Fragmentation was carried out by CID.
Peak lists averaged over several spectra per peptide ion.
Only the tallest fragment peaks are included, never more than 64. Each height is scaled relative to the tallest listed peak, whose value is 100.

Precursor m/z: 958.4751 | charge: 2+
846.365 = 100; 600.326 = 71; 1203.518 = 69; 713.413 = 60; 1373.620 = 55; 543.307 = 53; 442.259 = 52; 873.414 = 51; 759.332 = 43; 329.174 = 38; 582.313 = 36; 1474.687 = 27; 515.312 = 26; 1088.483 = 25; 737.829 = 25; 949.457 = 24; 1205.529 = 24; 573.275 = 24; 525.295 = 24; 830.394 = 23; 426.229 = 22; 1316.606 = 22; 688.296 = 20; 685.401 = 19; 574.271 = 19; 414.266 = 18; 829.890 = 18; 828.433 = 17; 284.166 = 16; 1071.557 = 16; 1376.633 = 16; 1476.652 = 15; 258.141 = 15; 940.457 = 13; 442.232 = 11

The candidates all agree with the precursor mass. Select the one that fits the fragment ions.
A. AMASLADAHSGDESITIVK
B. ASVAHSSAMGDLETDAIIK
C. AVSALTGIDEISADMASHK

(C)
The b and y ion matches total 0 for A, 3 for B and 21 for C.

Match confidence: 99%
Matched peaks: 846.365 y8; 600.326 b7; 1203.518 y11; 713.413 b8; 1373.620 y13; 543.307 b6; 442.259 b5; 873.414 y17++; 759.332 y7; 329.174 b4; 582.313 b7-H2O; 1474.687 b15; 515.312 a6; 1088.483 y10; 737.829 y14++; 949.457 prec-H2O++; 573.275 y5; 525.295 b6-H2O; 830.394 y16++ iso1; 1316.606 y12; 688.296 y6; 574.271 y5 iso1; 414.266 a5; 829.890 y16++; 828.433 b9; 284.166 y2; 258.141 b3; 442.232 y4